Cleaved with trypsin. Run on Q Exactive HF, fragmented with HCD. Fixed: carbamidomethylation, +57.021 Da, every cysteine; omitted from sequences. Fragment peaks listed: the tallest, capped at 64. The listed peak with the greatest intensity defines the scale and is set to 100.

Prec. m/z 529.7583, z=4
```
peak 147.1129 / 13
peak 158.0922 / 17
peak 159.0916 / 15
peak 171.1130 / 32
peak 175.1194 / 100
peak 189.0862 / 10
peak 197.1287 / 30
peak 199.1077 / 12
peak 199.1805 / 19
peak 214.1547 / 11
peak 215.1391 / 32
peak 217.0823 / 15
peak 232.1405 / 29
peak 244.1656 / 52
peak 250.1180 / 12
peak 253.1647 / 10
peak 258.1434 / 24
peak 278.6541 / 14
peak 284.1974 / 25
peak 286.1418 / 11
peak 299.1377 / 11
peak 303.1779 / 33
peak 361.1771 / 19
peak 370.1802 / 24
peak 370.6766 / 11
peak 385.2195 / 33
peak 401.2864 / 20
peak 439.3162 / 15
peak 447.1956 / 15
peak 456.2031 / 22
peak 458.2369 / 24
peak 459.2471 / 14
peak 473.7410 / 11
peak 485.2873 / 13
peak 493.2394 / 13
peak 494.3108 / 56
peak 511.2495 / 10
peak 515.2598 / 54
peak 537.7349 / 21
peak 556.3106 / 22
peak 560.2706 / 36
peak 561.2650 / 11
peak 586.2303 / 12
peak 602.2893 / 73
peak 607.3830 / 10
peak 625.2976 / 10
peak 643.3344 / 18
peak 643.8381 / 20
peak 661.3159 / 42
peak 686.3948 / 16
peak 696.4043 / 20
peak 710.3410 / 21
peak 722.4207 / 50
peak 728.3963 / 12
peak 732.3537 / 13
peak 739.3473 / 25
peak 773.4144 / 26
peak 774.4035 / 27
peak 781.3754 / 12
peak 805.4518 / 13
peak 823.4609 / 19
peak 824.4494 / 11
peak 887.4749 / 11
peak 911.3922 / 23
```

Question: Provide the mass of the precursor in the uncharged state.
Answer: By the relation M = (m/z − 1.00728) × 4, M is 2115.004 Da.

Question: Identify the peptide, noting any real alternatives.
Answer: ELIRIDTSNYGDHSGPGER
How sure: 0.99

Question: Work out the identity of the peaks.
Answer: y1-NH3 (158.0922); y1 (175.1194); TS internal (189.0862); a2 (215.1391); DT internal (217.0823); SGPG internal (299.1377); y3 (361.1771); y7 2+ (370.1802); RID internal (385.2195); y9-H2O 2+ (447.1956); y9 2+ (456.2031); y4 (458.2369); b4-H2O (494.3108); y5 (515.2598); y10 2+ (537.7349); y6 (602.2893); y17 3+ (625.2976); b6-H2O (722.4207); y7 (739.3473); b7-H2O (823.4609); b7-NH3 (824.4494); y9 (911.3922)